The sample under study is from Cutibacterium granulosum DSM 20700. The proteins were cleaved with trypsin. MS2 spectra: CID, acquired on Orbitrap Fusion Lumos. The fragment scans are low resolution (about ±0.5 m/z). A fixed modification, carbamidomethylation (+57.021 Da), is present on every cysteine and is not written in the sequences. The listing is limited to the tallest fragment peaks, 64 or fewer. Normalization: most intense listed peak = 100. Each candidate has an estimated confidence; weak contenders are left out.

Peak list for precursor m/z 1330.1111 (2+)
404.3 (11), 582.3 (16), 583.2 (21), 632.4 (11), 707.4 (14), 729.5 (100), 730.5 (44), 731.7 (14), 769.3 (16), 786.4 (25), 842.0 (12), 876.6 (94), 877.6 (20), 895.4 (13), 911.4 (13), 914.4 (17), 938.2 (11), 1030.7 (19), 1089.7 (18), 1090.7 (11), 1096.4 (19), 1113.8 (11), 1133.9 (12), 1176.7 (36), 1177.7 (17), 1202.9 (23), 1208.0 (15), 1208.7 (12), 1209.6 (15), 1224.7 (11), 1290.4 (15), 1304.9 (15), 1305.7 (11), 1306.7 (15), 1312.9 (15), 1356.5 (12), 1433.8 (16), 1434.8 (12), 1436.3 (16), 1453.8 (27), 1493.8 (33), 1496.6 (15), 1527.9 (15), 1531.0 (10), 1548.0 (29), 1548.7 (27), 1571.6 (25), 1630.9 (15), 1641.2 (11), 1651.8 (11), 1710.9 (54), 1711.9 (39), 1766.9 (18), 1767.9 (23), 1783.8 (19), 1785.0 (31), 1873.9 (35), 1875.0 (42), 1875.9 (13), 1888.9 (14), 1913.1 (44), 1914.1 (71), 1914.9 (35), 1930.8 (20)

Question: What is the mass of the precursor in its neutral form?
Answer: 2658.208 Da. Working: subtract the proton mass 1.00728 from the m/z, then multiply by 2.

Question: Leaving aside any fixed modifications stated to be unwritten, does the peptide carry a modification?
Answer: No, there is none to report.

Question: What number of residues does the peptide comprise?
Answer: 22 residues in total.

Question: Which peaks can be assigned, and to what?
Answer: y3+ +WAK 404.3, y5+ +DL 632.4, y6+ +P 729.5, y7+ +F 876.6, y9+ +NV 1089.7, y10+ +S 1176.7, y12+ +GA 1304.9, y13+ +E 1433.8, y14+ +N 1548.0, y15+ +Y 1710.9, y16+ +Y 1873.9, y17++ +W 1030.7, b6+ 786.4, b15+ 1783.8, b16+ +F 1930.8, b5-H2O+ 582.3, b5-NH3+ 583.2, b6-NH3+ 769.3, b15-NH3+ 1766.9, y6+ 13C 730.5, y7+ 13C 877.6, y9+ 13C 1090.7, y10+ 13C 1177.7, y12+ 13C 1305.7, y13+ 13C 1434.8, y15+ 13C 1711.9, b15-NH3+ 13C 1767.9, y16+ 13C 1875.0

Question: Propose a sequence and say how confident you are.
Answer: QNELDWYYNEGASNVFPDLWAK
Conf.: confident

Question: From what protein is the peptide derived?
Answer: Proline iminopeptidase (L860_05090, A0A9X5R121), residues 159 to 180.

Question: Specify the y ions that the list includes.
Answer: y3, y5, y6, y7, y9, y10, y12, y13, y14, y15, y16 and y17.